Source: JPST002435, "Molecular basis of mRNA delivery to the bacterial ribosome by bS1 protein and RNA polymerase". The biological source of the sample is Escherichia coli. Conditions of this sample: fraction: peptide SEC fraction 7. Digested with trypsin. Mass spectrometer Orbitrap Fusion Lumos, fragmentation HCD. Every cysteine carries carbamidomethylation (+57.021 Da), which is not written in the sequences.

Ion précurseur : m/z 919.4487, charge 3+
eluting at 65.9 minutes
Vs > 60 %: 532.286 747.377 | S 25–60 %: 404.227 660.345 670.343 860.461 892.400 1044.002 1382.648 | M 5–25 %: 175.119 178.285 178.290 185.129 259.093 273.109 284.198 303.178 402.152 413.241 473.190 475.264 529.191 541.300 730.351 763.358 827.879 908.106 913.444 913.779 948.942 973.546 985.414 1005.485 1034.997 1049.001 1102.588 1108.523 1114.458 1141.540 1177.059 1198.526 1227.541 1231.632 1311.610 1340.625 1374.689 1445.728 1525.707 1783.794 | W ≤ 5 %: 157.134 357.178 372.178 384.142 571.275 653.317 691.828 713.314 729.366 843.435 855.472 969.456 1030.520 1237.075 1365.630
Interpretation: ALVEQEPSDNDLAE(+14.02)EELLSQGATQR
ID confidence: 90%
Molecular formula: C114H186N32O47
Matched intensity: 77%
Protein: RNA polymerase sigma factor RpoS (rpoS, P13445)
Precursor neutral mass: 2755.324 Da
Order not fixed by the main ion series: A1-L2, P7-D9, N10-D11
Ions assigned: a2 = 157.134; y1 = 175.119; b2 = 185.129; int. EE = 259.093; int. E(+14.02)E = 273.109; b3 = 284.198; y2 = 303.178; int. VEQ = 357.178; int. EEL = 372.178; int. E(+14.02)EE-H2O = 384.142; int. E(+14.02)EE = 402.152; y3 = 404.227; b4 = 413.241; int. AE(+14.02)EE = 473.190; y4 = 475.264; int. PSDND = 529.191; y5 = 532.286; b5 = 541.300; b6-NH3 = 653.317; y6 = 660.345; b6 = 670.343; y7-H2O = 729.366; y7-NH3 = 730.351; y7 = 747.377; y8-NH3 = 843.435; y8 = 860.461; p-H2O³⁺ = 913.444; p-NH3³⁺ = 913.779; b9 = 969.456; y9 = 973.546; y19-H2O²⁺ = 1034.997; y19²⁺ = 1044.002; y10 = 1102.588; y20²⁺ = 1108.523; b11 = 1198.526; y11 = 1231.632; y22²⁺ = 1237.075; b12 = 1311.610; b13-NH3 = 1365.630; y12 = 1374.689; b13 = 1382.648; y13 = 1445.728; b14 = 1525.707; b16 = 1783.794